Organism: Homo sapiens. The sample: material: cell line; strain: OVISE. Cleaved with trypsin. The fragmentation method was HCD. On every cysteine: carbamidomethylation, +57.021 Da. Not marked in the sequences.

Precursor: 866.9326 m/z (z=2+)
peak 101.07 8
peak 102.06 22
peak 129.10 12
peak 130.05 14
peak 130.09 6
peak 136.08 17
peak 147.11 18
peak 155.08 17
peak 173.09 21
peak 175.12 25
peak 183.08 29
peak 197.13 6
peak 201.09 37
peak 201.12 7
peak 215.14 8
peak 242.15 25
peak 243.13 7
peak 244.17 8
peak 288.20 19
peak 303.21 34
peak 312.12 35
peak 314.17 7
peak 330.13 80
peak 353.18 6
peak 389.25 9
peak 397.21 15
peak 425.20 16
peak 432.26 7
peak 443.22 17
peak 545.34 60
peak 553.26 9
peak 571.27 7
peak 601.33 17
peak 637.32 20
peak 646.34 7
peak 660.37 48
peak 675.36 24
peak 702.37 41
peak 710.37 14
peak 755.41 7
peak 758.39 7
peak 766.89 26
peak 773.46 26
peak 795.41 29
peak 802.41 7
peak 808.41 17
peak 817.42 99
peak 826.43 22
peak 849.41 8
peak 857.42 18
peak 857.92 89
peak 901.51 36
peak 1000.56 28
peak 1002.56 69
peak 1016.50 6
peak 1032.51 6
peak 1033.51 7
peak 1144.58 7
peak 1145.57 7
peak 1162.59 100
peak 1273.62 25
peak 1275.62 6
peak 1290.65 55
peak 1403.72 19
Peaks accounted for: 147.11 y1 | 303.21 y2 | 432.26 y3 | 545.34 y4 | 660.37 y5 | 773.46 y6 | 901.51 y7 | 1002.56 y8 | 1162.59 y9 | 1290.65 y10 | 1403.72 y11 | 702.37 y11^2 | 766.89 y12^2 | 802.41 y13^2 | 201.09 b2 | 330.13 b3 | 443.22 b4 | 571.27 b5 | 129.10 y1-H2O | 130.09 y1-NH3 | 1144.58 y9-H2O | 1145.57 y9-NH3 | 1273.62 y10-NH3 | 637.32 y10-NH3^2 | 758.39 y12-NH3^2 | 183.08 b2-H2O | 312.12 b3-H2O | 425.20 b4-H2O | 553.26 b5-H2O | 102.06 a1 | 173.09 a2 | 857.92 prec-H2O^2 | 215.14 int(EL-CO) | 242.15 int(LQ) | 243.13 int(EL) | 314.17 int(AEL) | 101.07 imm(Q)
Candidate: EAELQCTQLDLERK (near certain)
PTMs: only the fixed ones; Molecular formula: C71H121N21O27S; Precursor error: +2.6 ppm; Share of listed intensity explained: 70%; Source protein: Tripartite motif-containing protein 16 (TRIM16, O95361); Position in protein: 173-186; Protein's organism: Homo sapiens